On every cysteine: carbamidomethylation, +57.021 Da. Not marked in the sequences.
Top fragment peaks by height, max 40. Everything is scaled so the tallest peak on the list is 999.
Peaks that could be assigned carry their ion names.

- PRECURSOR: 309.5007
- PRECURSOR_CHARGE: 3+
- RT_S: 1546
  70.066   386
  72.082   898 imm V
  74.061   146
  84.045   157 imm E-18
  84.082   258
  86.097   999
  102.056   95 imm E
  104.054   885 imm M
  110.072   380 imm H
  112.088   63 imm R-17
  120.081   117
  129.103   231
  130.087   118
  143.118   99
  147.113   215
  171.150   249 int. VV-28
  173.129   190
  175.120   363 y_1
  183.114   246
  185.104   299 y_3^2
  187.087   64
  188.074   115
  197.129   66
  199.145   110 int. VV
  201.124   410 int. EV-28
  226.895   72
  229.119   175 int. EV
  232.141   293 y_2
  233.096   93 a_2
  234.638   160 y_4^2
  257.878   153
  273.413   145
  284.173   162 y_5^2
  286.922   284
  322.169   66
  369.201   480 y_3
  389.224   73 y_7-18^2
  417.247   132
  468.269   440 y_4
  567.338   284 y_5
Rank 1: MEVVVHGR
Est. probability: 99%
Modified residues: none
Molecular formula: C39H67N13O11S
Theoretical neutral mass: 925.4804 Da
Precursor error: -0.1 ppm
Backbone bonds with an ion: 5 of 7
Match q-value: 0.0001
Species: Homo sapiens
Order not fixed by the main ion series: M1-V3

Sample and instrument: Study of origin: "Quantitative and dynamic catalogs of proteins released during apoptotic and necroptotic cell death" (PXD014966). The specimen is from Homo sapiens. Conditions of this sample: time: 7 h; method: label-free. Protease for the digest: trypsin. Frag. method: HCD.